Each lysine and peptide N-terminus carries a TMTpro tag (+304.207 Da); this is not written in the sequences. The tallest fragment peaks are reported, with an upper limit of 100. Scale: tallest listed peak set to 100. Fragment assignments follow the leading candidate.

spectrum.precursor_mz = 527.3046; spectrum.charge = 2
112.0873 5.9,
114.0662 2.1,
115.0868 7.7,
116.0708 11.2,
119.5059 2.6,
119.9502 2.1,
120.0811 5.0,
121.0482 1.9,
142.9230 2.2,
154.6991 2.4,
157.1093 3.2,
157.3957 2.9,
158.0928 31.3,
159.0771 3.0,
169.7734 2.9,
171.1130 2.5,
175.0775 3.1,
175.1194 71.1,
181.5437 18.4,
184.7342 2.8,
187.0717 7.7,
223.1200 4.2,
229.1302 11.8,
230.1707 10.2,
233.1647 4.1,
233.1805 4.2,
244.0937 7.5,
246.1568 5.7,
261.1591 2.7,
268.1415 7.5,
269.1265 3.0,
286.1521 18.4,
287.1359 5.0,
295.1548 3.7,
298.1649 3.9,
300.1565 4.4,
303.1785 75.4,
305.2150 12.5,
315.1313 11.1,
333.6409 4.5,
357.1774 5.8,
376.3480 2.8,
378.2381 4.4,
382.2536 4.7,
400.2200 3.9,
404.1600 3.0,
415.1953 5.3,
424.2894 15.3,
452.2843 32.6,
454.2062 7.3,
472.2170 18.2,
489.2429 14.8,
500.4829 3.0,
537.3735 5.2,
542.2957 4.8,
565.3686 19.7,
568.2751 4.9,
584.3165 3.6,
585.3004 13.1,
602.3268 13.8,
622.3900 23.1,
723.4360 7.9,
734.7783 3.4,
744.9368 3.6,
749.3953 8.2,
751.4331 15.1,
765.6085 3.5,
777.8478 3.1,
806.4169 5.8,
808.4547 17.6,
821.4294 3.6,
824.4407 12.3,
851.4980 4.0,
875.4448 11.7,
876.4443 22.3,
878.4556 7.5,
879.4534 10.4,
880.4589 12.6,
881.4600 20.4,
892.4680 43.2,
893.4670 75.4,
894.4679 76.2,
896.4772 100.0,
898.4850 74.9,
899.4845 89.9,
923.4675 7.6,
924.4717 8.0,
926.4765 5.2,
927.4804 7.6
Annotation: 303.1785: y(3); 175.1194: y(1); 452.2843: b(1); 158.0928: y(1)-NH3; 622.3900: b(3); 565.3686: b(2); 286.1521: y(3)-NH3; 472.2170: y(5)-NH3; 808.4547: b(5); 424.2894: a(1); 751.4331: b(4); 489.2429: y(5); 602.3268: y(6); 585.3004: y(6)-NH3; 305.2150: tag ion; 229.1302: y(2)-NH3; 315.1313: int. GEGA; 723.4360: a(4); 244.0937: int. GEG; 112.0873: R-NH3 immonium; 357.1774: int. IGEG; 246.1568: y(2); 415.1953: y(4)-NH3; 537.3735: a(2); 120.0811: F immonium; 300.1565: int. IGE; 584.3165: y(6)-H2O; 157.1093: y(1)-H2O
Top candidate: FIGEGAR
Conf.: high, 99%
Chemical formula: C41[13C]7H77N11[15N]2O13 | Precursor mass error: +0.7 ppm | Bond coverage: 6 of 6 | Species: Mus musculus | Precursor neutral mass: 1052.595 Da

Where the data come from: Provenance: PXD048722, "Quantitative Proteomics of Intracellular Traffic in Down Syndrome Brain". The biological source of the sample is Mus musculus. Digestion of the proteins employed trypsin. The experiment used Orbitrap Fusion as its mass spectrometer.